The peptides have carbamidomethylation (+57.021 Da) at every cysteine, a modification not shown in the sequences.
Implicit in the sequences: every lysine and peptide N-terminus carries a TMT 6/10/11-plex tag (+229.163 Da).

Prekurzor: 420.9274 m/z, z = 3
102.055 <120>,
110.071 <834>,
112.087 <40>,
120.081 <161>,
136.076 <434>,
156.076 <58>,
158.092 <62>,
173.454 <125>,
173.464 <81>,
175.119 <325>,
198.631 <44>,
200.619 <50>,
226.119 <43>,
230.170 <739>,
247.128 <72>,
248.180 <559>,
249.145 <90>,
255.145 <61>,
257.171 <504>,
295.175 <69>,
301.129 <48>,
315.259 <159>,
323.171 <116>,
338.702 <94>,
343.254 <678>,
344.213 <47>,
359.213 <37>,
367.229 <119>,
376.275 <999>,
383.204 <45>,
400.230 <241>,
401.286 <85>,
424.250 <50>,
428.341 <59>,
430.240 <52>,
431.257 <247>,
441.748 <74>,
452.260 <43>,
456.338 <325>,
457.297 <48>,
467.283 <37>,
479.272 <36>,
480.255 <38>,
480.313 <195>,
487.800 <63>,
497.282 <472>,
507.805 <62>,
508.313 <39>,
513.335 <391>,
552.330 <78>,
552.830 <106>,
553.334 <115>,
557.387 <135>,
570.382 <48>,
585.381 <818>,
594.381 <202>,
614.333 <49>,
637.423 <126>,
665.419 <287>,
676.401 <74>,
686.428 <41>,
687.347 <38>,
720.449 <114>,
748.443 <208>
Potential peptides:
  LPPGAVPPGAR - 99%
Chemical formula: C55[13C]4H98N15[15N]O14; Calculated monoisotopic mass: 1259.7553 Da; Precursor mass error: +4.0 ppm; Matched intensity: 31%; Backbone bonds with an ion: 6 of 10; Protein: Proteasome inhibitor PI31 subunit (PSMF1, Q92530); Position in protein: 232-242; Observed mass: 1259.760 Da; Residues the ladder does not order: P2-G4, P8-A10
Peak labels:
102.055 <120> "unknown",
110.071 <834> "unknown",
112.087 <40> "imm R-NH3",
120.081 <161> "unknown",
136.076 <434> "unknown",
156.076 <58> "unknown",
158.092 <62> "y(1)-NH3",
173.454 <125> "unknown",
173.464 <81> "unknown",
175.119 <325> "y(1)",
198.631 <44> "unknown",
200.619 <50> "y(4)^2",
226.119 <43> "internal PGA",
230.170 <739> "intact tag",
247.128 <72> "unknown",
248.180 <559> "unknown",
249.145 <90> "y(5)^2",
255.145 <61> "unknown",
257.171 <504> "unknown",
295.175 <69> "unknown",
301.129 <48> "unknown",
315.259 <159> "a(1)",
323.171 <116> "internal PPGA",
338.702 <94> "unknown",
343.254 <678> "b(1)",
344.213 <47> "unknown",
359.213 <37> "unknown",
367.229 <119> "unknown",
376.275 <999> "unknown",
383.204 <45> "y(4)-NH3",
400.230 <241> "y(4)",
401.286 <85> "unknown",
424.250 <50> "unknown",
428.341 <59> "unknown",
430.240 <52> "unknown",
431.257 <247> "unknown",
441.748 <74> "unknown",
452.260 <43> "unknown",
456.338 <325> "unknown",
457.297 <48> "unknown",
467.283 <37> "unknown",
479.272 <36> "unknown",
480.255 <38> "y(5)-NH3",
480.313 <195> "unknown",
487.800 <63> "unknown",
497.282 <472> "y(5)",
507.805 <62> "unknown",
508.313 <39> "unknown",
513.335 <391> "unknown",
552.330 <78> "unknown",
552.830 <106> "unknown",
553.334 <115> "unknown",
557.387 <135> "unknown",
570.382 <48> "unknown",
585.381 <818> "unknown",
594.381 <202> "b(4)",
614.333 <49> "unknown",
637.423 <126> "a(5)",
665.419 <287> "b(5)",
676.401 <74> "unknown",
686.428 <41> "unknown",
687.347 <38> "unknown",
720.449 <114> "unknown",
748.443 <208> "unknown"

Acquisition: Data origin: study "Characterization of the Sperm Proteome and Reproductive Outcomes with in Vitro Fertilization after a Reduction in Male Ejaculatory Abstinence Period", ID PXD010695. The sample material stems from Homo sapiens. Recorded for this sample: material: sperm from semen; clinical group: normal. The sample was digested using trypsin. Note that the data were acquired on Orbitrap Fusion with HCD fragmentation.